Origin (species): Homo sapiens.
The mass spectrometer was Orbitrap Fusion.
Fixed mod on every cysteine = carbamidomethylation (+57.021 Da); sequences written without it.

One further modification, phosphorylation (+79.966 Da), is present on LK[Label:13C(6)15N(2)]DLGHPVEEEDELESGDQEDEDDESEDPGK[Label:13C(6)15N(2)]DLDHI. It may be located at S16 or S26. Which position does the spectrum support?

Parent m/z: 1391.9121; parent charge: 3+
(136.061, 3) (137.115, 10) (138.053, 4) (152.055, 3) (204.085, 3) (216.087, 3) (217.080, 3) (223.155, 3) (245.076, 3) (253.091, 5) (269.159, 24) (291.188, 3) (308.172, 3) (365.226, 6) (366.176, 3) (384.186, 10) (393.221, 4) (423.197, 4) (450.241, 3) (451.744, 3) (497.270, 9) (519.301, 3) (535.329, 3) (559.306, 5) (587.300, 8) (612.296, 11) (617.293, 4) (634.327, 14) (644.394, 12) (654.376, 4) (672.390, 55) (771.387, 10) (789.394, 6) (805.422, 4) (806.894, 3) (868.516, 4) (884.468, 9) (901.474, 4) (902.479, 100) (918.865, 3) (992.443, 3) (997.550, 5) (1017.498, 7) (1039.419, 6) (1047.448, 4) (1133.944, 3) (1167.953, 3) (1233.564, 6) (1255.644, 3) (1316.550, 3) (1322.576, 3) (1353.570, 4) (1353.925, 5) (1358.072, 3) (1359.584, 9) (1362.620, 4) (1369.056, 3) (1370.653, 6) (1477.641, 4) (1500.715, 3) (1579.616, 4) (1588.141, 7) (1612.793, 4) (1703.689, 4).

The modification is on S16: LK[Label:13C(6)15N(2)]DLGHPVEEEDELES[Phospho]GDQEDEDDESEDPGK[Label:13C(6)15N(2)]DLDHI. The assignment to S16 agrees with y11++ at 617.293, y11+ at 1233.564 and y13+ at 1477.641, while the assignment to S26 does not.

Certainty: near certain
Ion assignments: 217.080 [int ES] | 245.076 [int ED] | 253.091 [int DH] | 269.159 [y2+] | 291.188 [int PGK[Label:13C(6)15N(2)]] | 308.172 [int LGH] | 365.226 [b3+] | 366.176 [y3-H2O+] | 384.186 [y3+] | 423.197 [int DLGH] | 451.744 [y8++] | 497.270 [y4+] | 519.301 [int PGK[Label:13C(6)15N(2)]DL] | 535.329 [b5+] | 612.296 [y5+] | 617.293 [y11++] | 634.327 [int PGK[Label:13C(6)15N(2)]DLD] | 644.394 [a6+] | 654.376 [b6-H2O+] | 672.390 [b6+] | 805.422 [y7+] | 806.894 [b14++] | 868.516 [b8+] | 884.468 [y8-H2O+] | 902.479 [y8+] | 918.865 [y16++] | 997.550 [b9+] | 1017.498 [y9+] | 1167.953 [y21-H3PO4++] | 1233.564 [y11+] | 1255.644 [b11+] | 1362.620 [y12+] | 1370.653 [b12+] | 1477.641 [y13+] | 1612.793 [b14+] | 1703.689 [y15-H2O+]